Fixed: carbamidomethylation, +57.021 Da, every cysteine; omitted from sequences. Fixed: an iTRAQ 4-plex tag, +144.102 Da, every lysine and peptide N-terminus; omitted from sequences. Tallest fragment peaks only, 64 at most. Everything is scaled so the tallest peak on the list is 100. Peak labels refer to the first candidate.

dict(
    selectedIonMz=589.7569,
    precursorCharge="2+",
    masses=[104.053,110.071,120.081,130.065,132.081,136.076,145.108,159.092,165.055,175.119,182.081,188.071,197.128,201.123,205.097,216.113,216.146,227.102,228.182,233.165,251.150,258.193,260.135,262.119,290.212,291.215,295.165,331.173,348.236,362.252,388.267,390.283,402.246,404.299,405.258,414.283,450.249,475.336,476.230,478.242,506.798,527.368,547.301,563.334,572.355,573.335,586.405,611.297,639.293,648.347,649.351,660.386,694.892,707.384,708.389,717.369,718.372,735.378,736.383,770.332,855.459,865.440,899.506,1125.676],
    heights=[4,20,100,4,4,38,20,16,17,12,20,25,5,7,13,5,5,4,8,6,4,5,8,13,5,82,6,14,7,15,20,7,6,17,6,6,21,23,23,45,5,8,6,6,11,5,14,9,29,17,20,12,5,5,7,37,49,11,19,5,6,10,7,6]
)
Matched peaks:
- y1 +W, 205.097
- y2 +G, 262.119
- b1 +A, 216.146
- b3 +ME, 476.230
- b4 +Y, 639.293
- b5 +M, 770.332
- a4, 611.297
- M immonium, 104.053
- F immonium, 120.081
- Y immonium, 136.076
- W immonium, 159.092
- cleaved tag, 145.108
Top hit: AMEYMFGW 0.99
Mods: only the fixed ones; Molecular formula: C53[13C]3H75N10[15N]O13S2; Error: -5.6 ppm; Matched intensity: 28%; Backbone bonds with an ion: 6 of 7; Protein match: Nucleoporin NUP35 (Nup35, Q8R4R6); Position in protein: 318-325; Observed mass: 1177.499 Da

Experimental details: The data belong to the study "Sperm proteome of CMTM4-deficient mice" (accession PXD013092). Sample: Mus musculus. Sample details: material: sperm; itraq mix: Cmtm4 knockout and wild type. Protease for the digest: trypsin. The mass spectrometer was Q Exactive.